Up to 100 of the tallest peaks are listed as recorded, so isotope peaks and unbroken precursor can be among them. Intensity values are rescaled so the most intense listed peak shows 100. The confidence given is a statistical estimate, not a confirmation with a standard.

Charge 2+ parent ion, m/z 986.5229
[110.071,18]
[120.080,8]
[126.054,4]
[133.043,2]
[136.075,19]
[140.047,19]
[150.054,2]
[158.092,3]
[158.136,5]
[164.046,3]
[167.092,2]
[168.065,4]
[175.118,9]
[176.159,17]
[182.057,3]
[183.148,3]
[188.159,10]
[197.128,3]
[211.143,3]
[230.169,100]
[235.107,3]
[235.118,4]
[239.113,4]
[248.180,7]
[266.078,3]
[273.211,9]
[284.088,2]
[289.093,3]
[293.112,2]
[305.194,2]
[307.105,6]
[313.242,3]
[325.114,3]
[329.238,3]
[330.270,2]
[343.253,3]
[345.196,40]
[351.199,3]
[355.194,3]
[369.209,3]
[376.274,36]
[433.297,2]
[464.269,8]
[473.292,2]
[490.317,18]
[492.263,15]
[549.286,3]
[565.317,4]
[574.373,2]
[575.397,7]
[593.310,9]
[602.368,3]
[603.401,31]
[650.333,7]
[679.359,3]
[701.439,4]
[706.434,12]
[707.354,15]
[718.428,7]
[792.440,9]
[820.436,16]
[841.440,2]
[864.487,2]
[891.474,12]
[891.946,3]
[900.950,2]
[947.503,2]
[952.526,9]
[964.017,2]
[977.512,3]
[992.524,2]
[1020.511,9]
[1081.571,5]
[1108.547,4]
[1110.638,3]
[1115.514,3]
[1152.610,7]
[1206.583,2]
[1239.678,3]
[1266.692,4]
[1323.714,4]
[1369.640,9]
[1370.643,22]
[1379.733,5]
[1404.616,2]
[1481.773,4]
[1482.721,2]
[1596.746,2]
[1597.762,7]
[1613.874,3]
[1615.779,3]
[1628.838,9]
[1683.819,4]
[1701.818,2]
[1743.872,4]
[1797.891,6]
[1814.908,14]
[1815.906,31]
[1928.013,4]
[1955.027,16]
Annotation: 376.274 [y1 +K[TMT6plex]] | 490.317 [y2 +N] | 603.401 [y3 +L] | 718.428 [y4 +D] | 952.526 [y6 +SF] | 1081.571 [y7 +E] | 1152.610 [y8 +A] | 1379.733 [y11 +GGL] | 345.196 [b1 +[TMT6plex]-D] | 492.263 [b2 +F] | 593.310 [b3 +T] | 650.333 [b4 +G] | 707.354 [b5 +G] | 820.436 [b6 +L] | 891.474 [b7 +A] | 1020.511 [b8 +E] | 1369.640 [b11 +SFD] | 1482.721 [b12 +L] | 473.292 [y2-NH3] | 464.269 [a2] | 565.317 [a3] | 679.359 [a5] | 792.440 [a6] | 992.524 [a8] | 977.512 [parent-H2O++] | 120.080 [immonium F] | 230.169 [cleaved tag]
Proposed sequence: [TMT6plex]-DFTGGLAESFDLNK[TMT6plex] (99%)
Backbone bonds with an ion: 12 of 13 | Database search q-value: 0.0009 | Source protein: Uncharacterized protein (NEMVEDRAFT_v1g243450, A7S7W7) | Neutral mass: 1971.031 Da | Peptide ends: one end was not made by the enzyme | Residues whose order the peaks leave open: S9-F10

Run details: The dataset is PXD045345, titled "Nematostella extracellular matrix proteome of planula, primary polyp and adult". Origin (species): Nematostella vectensis. Protein cleavage by trypsin. Run on Q Exactive.